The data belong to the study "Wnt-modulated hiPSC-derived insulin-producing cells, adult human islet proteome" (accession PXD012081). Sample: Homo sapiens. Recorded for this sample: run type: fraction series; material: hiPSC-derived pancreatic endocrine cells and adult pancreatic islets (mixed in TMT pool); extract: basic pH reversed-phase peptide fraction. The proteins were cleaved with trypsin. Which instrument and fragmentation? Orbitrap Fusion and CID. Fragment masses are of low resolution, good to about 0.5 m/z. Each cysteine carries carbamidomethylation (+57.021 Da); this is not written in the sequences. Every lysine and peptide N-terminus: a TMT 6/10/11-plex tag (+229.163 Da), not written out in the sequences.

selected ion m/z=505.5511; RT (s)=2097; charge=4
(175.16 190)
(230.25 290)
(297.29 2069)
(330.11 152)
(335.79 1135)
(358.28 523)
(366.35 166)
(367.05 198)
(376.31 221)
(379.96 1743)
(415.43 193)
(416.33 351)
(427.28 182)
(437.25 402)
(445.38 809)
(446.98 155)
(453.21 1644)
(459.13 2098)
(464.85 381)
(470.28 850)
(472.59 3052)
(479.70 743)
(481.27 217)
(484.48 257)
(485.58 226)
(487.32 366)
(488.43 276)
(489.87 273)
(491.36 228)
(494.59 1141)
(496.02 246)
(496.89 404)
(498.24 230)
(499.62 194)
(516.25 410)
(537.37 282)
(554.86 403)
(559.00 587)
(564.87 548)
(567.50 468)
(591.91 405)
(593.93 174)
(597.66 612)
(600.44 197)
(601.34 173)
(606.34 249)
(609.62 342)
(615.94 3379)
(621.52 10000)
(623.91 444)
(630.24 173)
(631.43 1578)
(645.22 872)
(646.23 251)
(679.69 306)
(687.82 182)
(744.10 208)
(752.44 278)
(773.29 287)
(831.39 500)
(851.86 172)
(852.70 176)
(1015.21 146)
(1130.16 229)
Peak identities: 615.94 [b10^3], 459.13 [y7^3], 453.21 [y7-18^3], 645.22 [b4], 445.38 [b2 or y3^2], 358.28 [b1], 831.39 [y10^2], 567.50 [y5^2], 623.91 [y6^2], 516.25 [b3], 773.29 [b5], 752.44 [y8^2], 646.23 [b4 isotope], 498.24 [b3-18]
Peptide: QSAEQLEDKKR
Posterior probability: 0.99
Matched intensity: 27%
Bond coverage: 6 of 10
Organism: Homo sapiens